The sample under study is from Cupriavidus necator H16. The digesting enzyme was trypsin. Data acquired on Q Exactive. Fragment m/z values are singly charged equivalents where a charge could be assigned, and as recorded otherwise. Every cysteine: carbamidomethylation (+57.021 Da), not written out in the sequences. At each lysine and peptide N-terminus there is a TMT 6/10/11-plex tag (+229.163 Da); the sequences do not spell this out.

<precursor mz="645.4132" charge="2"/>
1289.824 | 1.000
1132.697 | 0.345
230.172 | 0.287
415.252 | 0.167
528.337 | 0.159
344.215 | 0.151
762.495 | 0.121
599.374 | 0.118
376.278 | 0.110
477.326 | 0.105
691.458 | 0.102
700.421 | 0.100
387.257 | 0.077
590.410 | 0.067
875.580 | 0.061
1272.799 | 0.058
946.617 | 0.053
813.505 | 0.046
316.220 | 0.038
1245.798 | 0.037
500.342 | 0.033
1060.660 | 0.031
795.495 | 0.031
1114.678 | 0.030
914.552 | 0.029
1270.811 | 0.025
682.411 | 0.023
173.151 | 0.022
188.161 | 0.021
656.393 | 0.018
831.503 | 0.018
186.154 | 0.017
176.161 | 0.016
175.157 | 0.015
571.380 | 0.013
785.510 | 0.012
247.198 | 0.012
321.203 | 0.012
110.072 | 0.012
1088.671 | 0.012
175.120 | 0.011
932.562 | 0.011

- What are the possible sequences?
  NALATLTK (0.99)

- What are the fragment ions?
  whole tag 230.172
a1 316.220
b1 344.215
y1 376.278
a2 387.257
b2 415.252
y2 477.326
a3 500.342
b3 528.337
a4 571.380
y3 590.410
b4 599.374
b5-H2O 682.411
y4 691.458
b5 700.421
y5 762.495
a6 785.510
b6-H2O 795.495
b6 813.505
y6 875.580
b7 914.552
y7 946.617
precursor 1289.824

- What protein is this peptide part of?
  C-type cytochrome (H16_A3570, Q0K5U3), residues 61 to 68.

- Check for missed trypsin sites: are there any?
  No site was missed.

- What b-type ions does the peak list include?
  b1, b2, b3, b4, b5, b6 and b7.